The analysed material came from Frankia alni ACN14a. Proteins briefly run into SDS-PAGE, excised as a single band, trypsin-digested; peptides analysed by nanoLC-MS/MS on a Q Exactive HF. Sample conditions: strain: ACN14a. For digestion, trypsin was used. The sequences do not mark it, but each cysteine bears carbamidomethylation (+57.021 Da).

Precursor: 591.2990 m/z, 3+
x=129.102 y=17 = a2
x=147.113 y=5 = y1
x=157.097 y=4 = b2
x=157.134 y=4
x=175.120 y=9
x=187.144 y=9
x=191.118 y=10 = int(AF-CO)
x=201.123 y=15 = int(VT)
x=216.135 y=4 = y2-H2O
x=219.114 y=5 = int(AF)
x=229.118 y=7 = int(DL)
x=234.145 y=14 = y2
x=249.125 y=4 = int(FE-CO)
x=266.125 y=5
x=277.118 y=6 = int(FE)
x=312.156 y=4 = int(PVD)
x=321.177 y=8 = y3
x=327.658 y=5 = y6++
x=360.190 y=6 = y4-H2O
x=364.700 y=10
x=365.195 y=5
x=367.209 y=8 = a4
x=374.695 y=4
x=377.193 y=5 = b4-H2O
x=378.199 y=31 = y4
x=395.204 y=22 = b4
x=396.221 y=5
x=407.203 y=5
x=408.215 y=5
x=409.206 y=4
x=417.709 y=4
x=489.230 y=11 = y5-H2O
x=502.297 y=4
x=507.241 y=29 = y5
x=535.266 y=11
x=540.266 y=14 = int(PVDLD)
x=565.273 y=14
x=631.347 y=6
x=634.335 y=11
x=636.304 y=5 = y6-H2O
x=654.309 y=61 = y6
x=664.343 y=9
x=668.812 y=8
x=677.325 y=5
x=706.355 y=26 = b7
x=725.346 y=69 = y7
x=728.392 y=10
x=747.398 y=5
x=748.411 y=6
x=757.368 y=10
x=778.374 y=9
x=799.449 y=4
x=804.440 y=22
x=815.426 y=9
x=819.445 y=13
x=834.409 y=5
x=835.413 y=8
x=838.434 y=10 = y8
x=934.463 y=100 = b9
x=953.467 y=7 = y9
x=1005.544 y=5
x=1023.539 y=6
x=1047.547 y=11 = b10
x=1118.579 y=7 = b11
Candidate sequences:
  GVTHPVDLDIAFEGSSK, 99%
Mods: none
Formula: C78H122N20O27
Calculated monoisotopic mass: 1770.8788 Da
Mass error: -2.1 ppm
Share of listed intensity explained: 68%
Cleavages seen: 12 of 16
Source protein: Lipid/polyisoprenoid-binding YceI-like domain-containing protein (FRAAL1996, Q0RP88)
Protein positions: 118-134
Species: Frankia alni
Precursor neutral mass: 1770.875 Da